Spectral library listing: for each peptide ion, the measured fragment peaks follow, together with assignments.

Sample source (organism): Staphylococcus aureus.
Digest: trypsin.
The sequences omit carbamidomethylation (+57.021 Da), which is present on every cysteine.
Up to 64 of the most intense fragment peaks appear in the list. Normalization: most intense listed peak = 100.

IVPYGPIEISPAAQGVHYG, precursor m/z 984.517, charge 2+
mz: 136.062, int: 55 / mz: 142.162, int: 12 / mz: 152.057, int: 26 / mz: 155.081, int: 11 = int. GP / mz: 163.269, int: 11 / mz: 178.054, int: 13 / mz: 185.165, int: 22 = a2 / mz: 213.161, int: 16 = b2 / mz: 232.555, int: 12 / mz: 233.129, int: 55 = int. PY-CO
mz: 242.857, int: 12 / mz: 261.124, int: 25 = int. PY / mz: 303.093, int: 12 / mz: 318.145, int: 49 = int. PYG / mz: 376.162, int: 54 = y3 / mz: 397.208, int: 25 = int. GPIE / mz: 403.234, int: 18 / mz: 431.228, int: 18 = int. YGPI / mz: 453.272, int: 19 = int. PIEI / mz: 500.290, int: 23
mz: 510.289, int: 15 / mz: 528.283, int: 29 = int. PYGPI / mz: 530.301, int: 13 = b5 / mz: 532.254, int: 16 = y5 / mz: 631.405, int: 14 / mz: 657.326, int: 47 = int. PYGPIE / mz: 731.354, int: 21 = y7 / mz: 748.383, int: 28 = y15²⁺ / mz: 759.394, int: 29 / mz: 770.414, int: 18
mz: 857.433, int: 17 / mz: 878.437, int: 77 = y17²⁺ / mz: 878.942, int: 95 = y17²⁺ M+1 / mz: 899.439, int: 79 = y9 / mz: 986.468, int: 100 = y10 / mz: 1099.560, int: 54 = y11 / mz: 1228.591, int: 42 = y12 / mz: 1380.734, int: 24 / mz: 1438.740, int: 46 = y14 / mz: 1495.758, int: 56 = y15
mz: 1517.839, int: 18 / mz: 1658.790, int: 21 = y16 / mz: 1755.857, int: 18 = y17 / mz: 1842.001, int: 17
Estimated confidence: 0.99

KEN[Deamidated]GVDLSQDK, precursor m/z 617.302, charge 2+
mz: 86.097, int: 13 = imm. L/I / mz: 88.779, int: 8 / mz: 105.953, int: 9 / mz: 129.103, int: 100 = y1-H2O / mz: 136.062, int: 16 / mz: 147.113, int: 30 = y1 / mz: 175.118, int: 10 / mz: 220.783, int: 9 / mz: 240.134, int: 27 = b2-H2O / mz: 245.764, int: 11
mz: 260.197, int: 34 / mz: 298.902, int: 9 / mz: 340.150, int: 12 / mz: 358.164, int: 22 / mz: 372.186, int: 10 = y3-H2O / mz: 373.170, int: 28 = b3 / mz: 375.225, int: 13 / mz: 453.530, int: 9 / mz: 547.809, int: 10 / mz: 590.319, int: 21 = y5
mz: 599.340, int: 33 / mz: 608.291, int: 14 = precursor-H2O²⁺ / mz: 608.794, int: 19 = precursor-NH3²⁺ / mz: 644.287, int: 10 = b6 / mz: 705.339, int: 18 = y6 / mz: 781.346, int: 14 / mz: 861.433, int: 29 = y8 / mz: 976.458, int: 44 = y9 / mz: 1105.509, int: 22 = y10
Estimated confidence: 0.98

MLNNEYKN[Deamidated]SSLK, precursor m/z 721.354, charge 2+
mz: 104.054, int: 24 = imm. M / mz: 109.501, int: 17 / mz: 129.103, int: 59 = y1-H2O / mz: 130.086, int: 22 = y1-NH3 / mz: 136.062, int: 31 / mz: 147.113, int: 46 = y1 / mz: 152.057, int: 32 / mz: 168.215, int: 19 / mz: 178.053, int: 22 / mz: 198.682, int: 19
mz: 217.138, int: 100 = a2 / mz: 222.395, int: 19 / mz: 231.835, int: 21 / mz: 245.132, int: 49 = b2 / mz: 260.198, int: 27 = y2 / mz: 356.976, int: 25 / mz: 434.259, int: 58 = y4 / mz: 446.646, int: 27 / mz: 544.303, int: 39 / mz: 549.288, int: 79 = y5
mz: 599.785, int: 28 / mz: 655.830, int: 34 = y11²⁺ / mz: 698.146, int: 30 / mz: 712.844, int: 34 = precursor-NH3²⁺ / mz: 746.289, int: 28 / mz: 840.442, int: 39 = y7 / mz: 969.484, int: 25 = y8 / mz: 1210.544, int: 28
Estimated confidence: 0.98